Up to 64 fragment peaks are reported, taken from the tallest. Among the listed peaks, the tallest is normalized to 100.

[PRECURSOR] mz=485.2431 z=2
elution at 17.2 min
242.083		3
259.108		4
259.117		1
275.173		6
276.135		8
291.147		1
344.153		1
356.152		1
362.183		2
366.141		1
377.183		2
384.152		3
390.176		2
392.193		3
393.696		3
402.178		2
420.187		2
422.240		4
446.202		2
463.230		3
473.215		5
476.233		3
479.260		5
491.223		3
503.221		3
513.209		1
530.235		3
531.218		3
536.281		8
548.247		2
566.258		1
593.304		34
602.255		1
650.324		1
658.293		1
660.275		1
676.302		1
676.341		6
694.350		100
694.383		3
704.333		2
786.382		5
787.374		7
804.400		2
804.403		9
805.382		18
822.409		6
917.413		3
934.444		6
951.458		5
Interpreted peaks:
275.173: y3+
422.240: y4+
479.260: y5+
536.281: y6+
593.304: y7+
694.350: y8+
822.409: y9+
276.135: b2+
377.183: b3+
491.223: b5+
548.247: b6+
676.341: y8-H2O+
804.400: y9-H2O+
805.382: y9-NH3+
259.108: b2-NH3+
473.215: b5-H2O+
530.235: b6-H2O+
531.218: b6-NH3+
463.230: a5+
476.233: precursor-H2O++
Peptide: FQTGGGFAGK
How sure: almost certain
Theoretical neutral mass: 968.4716 Da
Source protein: OAR protein (CCNA_00974, A0A0H3C6X0)
Protein's organism: Caulobacter vibrioides
Neutral mass: 968.472 Da
Order taken from the database: A8-K10

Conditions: The biological source of the sample is Caulobacter vibrioides NA1000. Recorded for this sample: strain: NA1000; medium: PYE. The peptides result from digestion with trypsin. Instrument for these spectra: timsTOF Pro.